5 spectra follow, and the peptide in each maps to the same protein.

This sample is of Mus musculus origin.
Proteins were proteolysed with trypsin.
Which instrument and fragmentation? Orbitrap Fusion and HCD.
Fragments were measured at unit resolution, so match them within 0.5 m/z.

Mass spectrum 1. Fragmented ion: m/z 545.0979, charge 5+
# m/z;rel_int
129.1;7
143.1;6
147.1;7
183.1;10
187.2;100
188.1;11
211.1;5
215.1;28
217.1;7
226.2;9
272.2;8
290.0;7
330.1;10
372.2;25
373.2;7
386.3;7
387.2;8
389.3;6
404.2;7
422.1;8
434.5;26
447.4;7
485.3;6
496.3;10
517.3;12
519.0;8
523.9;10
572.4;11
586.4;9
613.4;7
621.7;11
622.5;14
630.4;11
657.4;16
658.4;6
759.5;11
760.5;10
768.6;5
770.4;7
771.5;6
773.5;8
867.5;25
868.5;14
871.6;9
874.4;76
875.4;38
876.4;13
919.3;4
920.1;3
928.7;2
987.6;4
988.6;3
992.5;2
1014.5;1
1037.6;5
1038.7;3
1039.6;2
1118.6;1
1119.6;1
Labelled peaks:
- 129.1: y1-H2O+
- 147.1: y1+
- 211.1: b4++
- 372.2: y3+
- 373.2: y3+ 13C
- 434.5: y8++
- 586.4: y5+
- 621.7: b12++
- 657.4: y6+
- 658.4: y6+ 13C
- 770.4: y7+
- 867.5: y8+
- 868.5: y8+ 13C
- 871.6: b17++
- 1037.6: y10+
- 1038.7: y10+ 13C
ID: VPHSEHAKAPMGPLTMGLPLAVDPKK (confidence 99%)

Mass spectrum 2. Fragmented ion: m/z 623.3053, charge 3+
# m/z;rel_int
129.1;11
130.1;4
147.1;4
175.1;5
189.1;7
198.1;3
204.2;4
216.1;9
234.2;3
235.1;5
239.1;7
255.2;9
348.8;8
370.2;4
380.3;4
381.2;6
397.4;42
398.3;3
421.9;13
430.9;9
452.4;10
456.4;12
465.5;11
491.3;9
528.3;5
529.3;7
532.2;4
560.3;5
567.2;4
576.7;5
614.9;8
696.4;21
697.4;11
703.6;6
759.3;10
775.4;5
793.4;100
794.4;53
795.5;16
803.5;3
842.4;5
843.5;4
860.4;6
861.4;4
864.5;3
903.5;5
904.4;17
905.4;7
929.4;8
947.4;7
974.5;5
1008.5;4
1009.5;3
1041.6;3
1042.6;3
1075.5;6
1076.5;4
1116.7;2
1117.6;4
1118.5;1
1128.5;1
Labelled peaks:
- 129.1: y1-H2O+
- 147.1: y1+
- 189.1: b2+
- 216.1: y2-H2O+
- 234.2: y2+
- 348.8: y6++
- 380.3: b8++
- 381.2: y3+
- 397.4: y7++
- 421.9: b9-H2O++
- 430.9: b9++
- 465.5: b10-H2O++
- 491.3: b5+
- 528.3: y4+
- 696.4: y6+
- 697.4: y6+ 13C
- 759.3: b8+
- 775.4: y7-H2O+
- 793.4: y7+
- 794.4: y7+ 13C
- 842.4: b9-H2O+
- 860.4: b9+
- 903.5: y8-H2O+
- 904.4: y8-NH3+
- 905.4: y8-NH3+ 13C
- 929.4: b10-H2O+
- 947.4: b10+
- 1008.5: y9+
- 1009.5: y9+ 13C
- 1075.5: b11+
- 1076.5: b11+ 13C
ID: MGSKSPGNTSQPPAFFSK (confidence 99%)

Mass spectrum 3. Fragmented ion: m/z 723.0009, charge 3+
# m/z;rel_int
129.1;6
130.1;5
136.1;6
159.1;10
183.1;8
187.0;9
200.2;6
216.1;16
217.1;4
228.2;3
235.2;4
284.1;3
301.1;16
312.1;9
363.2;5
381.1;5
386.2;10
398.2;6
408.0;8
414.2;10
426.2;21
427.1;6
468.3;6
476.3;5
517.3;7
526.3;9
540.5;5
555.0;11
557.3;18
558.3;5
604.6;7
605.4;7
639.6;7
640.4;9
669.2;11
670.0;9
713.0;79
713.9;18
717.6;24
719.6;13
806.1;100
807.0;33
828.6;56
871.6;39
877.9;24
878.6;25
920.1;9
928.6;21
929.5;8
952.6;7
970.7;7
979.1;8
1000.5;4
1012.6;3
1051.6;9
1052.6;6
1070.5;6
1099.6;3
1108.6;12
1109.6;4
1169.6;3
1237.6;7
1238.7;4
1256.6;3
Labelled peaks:
- 129.1: y1-H2O+
- 159.1: imm(W)
- 183.1: a2+
- 284.1: a3+
- 312.1: b3+
- 414.2: y3-H2O+
- 426.2: b4+
- 427.1: b4+ 13C
- 476.3: y7++
- 557.3: b5+
- 558.3: b5+ 13C
- 669.2: y10++
- 713.0: y11++
- 806.1: y12++
- 871.6: y13++
- 928.6: y14++
- 979.1: y15++
ID: [-17.0265]-QVTNMWSEQERDTFREK (confidence 99%)

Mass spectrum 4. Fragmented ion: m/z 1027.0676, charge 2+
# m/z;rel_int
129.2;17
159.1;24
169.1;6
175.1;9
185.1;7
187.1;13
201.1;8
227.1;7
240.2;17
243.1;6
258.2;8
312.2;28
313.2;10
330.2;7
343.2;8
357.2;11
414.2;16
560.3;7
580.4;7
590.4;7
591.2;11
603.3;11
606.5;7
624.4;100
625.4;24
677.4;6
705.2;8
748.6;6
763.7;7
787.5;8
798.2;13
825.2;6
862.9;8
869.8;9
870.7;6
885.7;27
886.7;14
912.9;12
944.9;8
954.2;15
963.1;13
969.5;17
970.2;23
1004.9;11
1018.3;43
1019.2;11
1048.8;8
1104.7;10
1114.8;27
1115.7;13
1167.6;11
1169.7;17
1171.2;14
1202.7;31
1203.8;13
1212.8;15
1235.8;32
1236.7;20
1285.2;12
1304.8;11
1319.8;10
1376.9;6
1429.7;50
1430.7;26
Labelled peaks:
- 129.2: y1-H2O+
- 201.1: a2+
- 243.1: y2-NH3+
- 312.2: b3-H2O+
- 330.2: b3+
- 357.2: y3+
- 414.2: y4+
- 560.3: b5+
- 606.5: y6-H2O+
- 624.4: y6+
- 625.4: y6+ 13C
- 705.2: b6-H2O+
- 798.2: y14++
- 912.9: y16++
- 954.2: b17++
- 969.5: y17++
- 1018.3: p-H2O++
- 1104.7: b9+
- 1202.7: y11+
- 1203.8: y11+ 13C
- 1429.7: b12+
- 1430.7: b12+ 13C
ID: DLTETYKPRPLDPLGPLK (confidence 99%)

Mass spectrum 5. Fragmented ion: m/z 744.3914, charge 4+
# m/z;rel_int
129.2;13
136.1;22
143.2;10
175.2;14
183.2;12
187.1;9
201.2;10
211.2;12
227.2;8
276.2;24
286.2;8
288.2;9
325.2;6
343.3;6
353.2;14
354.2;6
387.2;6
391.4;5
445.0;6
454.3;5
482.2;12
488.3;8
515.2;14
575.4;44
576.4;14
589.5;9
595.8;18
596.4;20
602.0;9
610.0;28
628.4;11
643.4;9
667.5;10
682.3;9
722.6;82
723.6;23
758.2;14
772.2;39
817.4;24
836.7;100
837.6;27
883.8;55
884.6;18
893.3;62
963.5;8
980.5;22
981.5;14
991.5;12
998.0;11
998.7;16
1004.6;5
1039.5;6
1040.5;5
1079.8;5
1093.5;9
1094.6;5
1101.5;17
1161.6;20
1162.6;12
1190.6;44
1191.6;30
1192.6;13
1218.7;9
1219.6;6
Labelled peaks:
- 136.1: imm(Y)
- 175.2: y1+
- 183.2: b2-H2O+
- 201.2: b2+
- 276.2: y2+
- 288.2: y5++
- 325.2: b4-H2O+
- 343.3: b4+
- 391.4: y3+
- 515.2: b15+++
- 575.4: y5+
- 576.4: y5+ 13C
- 595.8: y10++ or b17+++
- 610.0: b12++
- 722.6: b14++
- 772.2: b15++
- 817.4: y7+
- 836.7: b16++
- 893.3: b17++
- 980.5: y8+
- 981.5: y8+ 13C
- 991.5: b9+
- 998.0: b19++
- 1079.8: b20++
- 1093.5: y9+
- 1094.6: y9+ 13C
- 1161.6: b11+
- 1162.6: b11+ 13C
- 1190.6: y10+
- 1191.6: y10+ 13C
- 1218.7: b12+
- 1219.6: b12+ 13C
ID: AEAAHRILEGLGPQVELPLYNQPSDTR (confidence 99%)

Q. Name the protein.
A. Nuclear receptor corepressor 2 (Ncor2, Q9WU42).